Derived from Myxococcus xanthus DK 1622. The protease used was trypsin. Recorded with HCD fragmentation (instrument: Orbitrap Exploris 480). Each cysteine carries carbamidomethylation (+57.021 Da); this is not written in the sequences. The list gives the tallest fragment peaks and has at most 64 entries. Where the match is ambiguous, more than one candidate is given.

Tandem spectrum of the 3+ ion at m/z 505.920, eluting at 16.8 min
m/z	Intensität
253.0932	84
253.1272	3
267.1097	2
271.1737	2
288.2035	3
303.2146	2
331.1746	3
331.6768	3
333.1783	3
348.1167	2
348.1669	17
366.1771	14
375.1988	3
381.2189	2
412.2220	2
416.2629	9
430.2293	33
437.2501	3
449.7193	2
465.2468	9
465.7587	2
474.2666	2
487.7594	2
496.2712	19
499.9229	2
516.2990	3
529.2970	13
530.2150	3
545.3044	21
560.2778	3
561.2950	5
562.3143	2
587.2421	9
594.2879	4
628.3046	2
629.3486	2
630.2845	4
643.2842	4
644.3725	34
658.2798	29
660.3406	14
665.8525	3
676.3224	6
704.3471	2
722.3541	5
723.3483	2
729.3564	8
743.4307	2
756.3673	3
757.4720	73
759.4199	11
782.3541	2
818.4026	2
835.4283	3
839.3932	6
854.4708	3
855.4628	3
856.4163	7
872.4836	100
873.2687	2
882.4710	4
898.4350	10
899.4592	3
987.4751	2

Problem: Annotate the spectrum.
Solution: 333.1783 (y3), 412.2220 (y4-H2O), 430.2293 (y4), 499.9229 (p-H2O+++), 529.2970 (y5), 530.2150 (b4), 587.2421 (b5), 630.2845 (a6), 658.2798 (b6), 660.3406 (y6), 676.3224 (b13-H2O++), 759.4199 (y7), 839.3932 (b8-NH3), 856.4163 (b8)

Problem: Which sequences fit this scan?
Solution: REEDGAVVMVPEGK [99%]
Probable second peptide in the scan: HDLVEQLR, charge 2, m/z 505.27; its peaks: 253.0932 (b2), 288.2035 (y2), 366.1771 (b3), 416.2629 (y3), 465.2468 (b4), 545.3044 (y4), 594.2879 (b5), 644.3725 (y5), 835.4283 (b7), 872.4836 (y7)